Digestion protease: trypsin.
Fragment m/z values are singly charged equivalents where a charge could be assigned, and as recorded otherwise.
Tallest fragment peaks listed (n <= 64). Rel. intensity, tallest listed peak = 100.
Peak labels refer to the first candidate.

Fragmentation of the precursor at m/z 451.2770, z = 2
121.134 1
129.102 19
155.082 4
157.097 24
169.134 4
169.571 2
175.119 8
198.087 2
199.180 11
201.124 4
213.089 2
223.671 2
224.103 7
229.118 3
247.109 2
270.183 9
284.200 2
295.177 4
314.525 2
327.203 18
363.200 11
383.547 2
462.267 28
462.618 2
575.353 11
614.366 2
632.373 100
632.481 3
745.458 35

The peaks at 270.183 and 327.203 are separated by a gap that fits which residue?
Gap: 57.020 | Match: glycine (G) | Residue mass: 57.021

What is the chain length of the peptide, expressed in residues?
Residues: 8.

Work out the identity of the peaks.
175.12 → y1
363.20 → y3
462.27 → y4
575.35 → y5
632.37 → y6
745.46 → y7
157.10 → b1
270.18 → b2
327.20 → b3
614.37 → y6-H2O
129.10 → a1
201.12 → int VT
284.20 → int IGI

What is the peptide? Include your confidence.
1) (carb)-LIGIVTSR, fairly confident, 85%
2) something unlisted, doubtful, 15%

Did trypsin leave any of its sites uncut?
No, none.

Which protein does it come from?
Inosine-5'-monophosphate dehydrogenase (LOC118263464, A0A2H1UZU7, Spodoptera frugiperda), residues 149 to 156; number of other genes with the same peptide: 1.